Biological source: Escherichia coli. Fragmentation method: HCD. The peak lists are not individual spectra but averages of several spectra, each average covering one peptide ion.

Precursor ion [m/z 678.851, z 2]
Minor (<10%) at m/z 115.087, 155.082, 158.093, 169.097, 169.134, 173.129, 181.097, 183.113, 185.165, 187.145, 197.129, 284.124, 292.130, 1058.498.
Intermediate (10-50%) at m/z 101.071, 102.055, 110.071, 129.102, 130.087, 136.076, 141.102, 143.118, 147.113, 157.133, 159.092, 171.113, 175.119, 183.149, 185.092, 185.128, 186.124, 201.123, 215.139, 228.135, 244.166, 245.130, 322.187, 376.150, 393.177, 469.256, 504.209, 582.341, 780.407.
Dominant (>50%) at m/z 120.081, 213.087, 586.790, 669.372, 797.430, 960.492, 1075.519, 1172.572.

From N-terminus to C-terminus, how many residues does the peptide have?
Its length is 11 residues.

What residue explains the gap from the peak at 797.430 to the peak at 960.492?
gap=163.062; residue=tyrosine (Y); residue mass=163.063

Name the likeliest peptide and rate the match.
IAPDYQSLFFR (high)

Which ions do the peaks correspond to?
imm Q at 101.071, imm F at 120.081, imm Y at 136.076, internal-AP-CO at 141.102, a2 at 157.133, y1-NH3 at 158.093, internal-AP at 169.097, internal-SL-CO at 173.129, y1 at 175.119, internal-SL-H2O at 183.113, internal-PD-CO at 185.092, b2 at 185.128, internal-SL at 201.123, internal-PD at 213.087, internal-APD at 284.124, internal-YQ at 292.130, y2 at 322.187, internal-PDY at 376.150, y3 at 469.256, internal-PDYQ at 504.209, y4 at 582.341, y9^2 at 586.790, y5 at 669.372, y6-NH3 at 780.407, y6 at 797.430, y7 at 960.492, y8-NH3 at 1058.498, y8 at 1075.519, y9 at 1172.572

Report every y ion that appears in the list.
y1, y2, y3, y4, y5, y6, y7, y8 and y9.

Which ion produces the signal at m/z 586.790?
m/z 586.790: y9^2, the last 9 residues (PDYQSLFFR), charge 2+.